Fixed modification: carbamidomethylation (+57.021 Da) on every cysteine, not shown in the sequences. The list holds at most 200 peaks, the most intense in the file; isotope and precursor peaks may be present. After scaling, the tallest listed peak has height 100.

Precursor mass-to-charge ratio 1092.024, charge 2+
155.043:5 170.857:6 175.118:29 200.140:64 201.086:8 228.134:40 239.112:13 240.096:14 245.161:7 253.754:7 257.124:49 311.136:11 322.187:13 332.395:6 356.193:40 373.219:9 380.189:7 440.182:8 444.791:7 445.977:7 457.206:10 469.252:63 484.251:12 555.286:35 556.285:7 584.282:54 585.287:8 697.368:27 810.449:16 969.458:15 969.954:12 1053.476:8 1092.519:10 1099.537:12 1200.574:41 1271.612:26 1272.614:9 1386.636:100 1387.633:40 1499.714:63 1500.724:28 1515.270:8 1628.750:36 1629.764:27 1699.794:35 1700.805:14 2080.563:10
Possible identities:
  NIQQAEIDATCELIDFFR, probability 0.99
Theoretical neutral mass: 2182.0365 Da
Explained intensity: 87%
Bond coverage: 15 of 17
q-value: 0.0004
Measured neutral mass: 2182.033 Da
Fragment annotation:
y1+: 175.118
y2+: 322.187
y3+: 469.252
y4+: 584.282
y5+: 697.368
y6+: 810.449
y8+: 1099.537
y9+: 1200.574
y10+: 1271.612
y11+: 1386.636
y12+: 1499.714
y13+: 1628.750
y14+: 1699.794
b2+: 228.134
b3+: 356.193
b4+: 484.251
b5+: 555.286
y16-H2O++: 969.458
a2+: 200.140
AE internal: 201.086
QQ internal: 257.124
QQAE internal: 457.206
b5+ iso1: 556.285
y4+ iso1: 585.287
y16-H2O++ iso1: 969.954
y10+ iso1: 1272.614
y11+ iso1: 1387.633
y12+ iso1: 1500.724
y13+ iso1: 1629.764
y14+ iso1: 1700.805

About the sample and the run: This one is from Trichoplax sp. H2. Experimental condition: material: whole animals. The digest was prepared with trypsin. Instrument = Q Exactive; fragmentation = HCD.